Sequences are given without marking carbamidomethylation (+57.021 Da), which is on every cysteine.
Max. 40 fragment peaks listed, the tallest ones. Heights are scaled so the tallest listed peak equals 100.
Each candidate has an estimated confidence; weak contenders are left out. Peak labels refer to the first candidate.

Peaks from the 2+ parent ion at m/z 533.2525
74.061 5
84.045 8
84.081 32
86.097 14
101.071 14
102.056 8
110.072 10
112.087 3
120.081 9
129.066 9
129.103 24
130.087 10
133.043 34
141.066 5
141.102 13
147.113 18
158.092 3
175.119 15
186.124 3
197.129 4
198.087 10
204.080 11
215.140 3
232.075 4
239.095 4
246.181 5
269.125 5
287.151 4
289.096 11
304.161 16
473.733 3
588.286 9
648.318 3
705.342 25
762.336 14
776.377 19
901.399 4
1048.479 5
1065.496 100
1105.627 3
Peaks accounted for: 175.119 [y1 +R], 304.161 [y2 +E], 762.336 [b6], 158.092 [y1-17], 901.399 [y7-17], 287.151 [b2-17], 1065.496 [precursor], 84.045 [imm. E-18], 102.056 [imm. E], 112.087 [imm. R-17], 120.081 [imm. F]
Best match: FREEAEER (confidence 90%)
Precursor error: +1.7 ppm; Share of listed intensity explained: 37%; Cleavages seen: 2 of 7; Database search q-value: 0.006; Source protein: Extracellular calcium-sensing receptor (Casr, Q9QY96); Species: Mus musculus

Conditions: The sample analysed here came from Mus musculus. The study asks how deficiency of insulin-degrading enzyme (IDE) affects protein homeostasis and the unfolded protein response in pancreatic beta cells. Islets from three IDE knockout and three wild-type non-obese diabetic (NOD) mice were compared by label-free proteomics, each sample injected three times. Recorded for this sample: strain: NOD; material: pancreatic islets. Protein digestion was performed with trypsin. Instrument for these spectra: timsTOF. These are deconvoluted peaks, so an ion of higher charge, the precursor included, can appear at its 1+ m/z.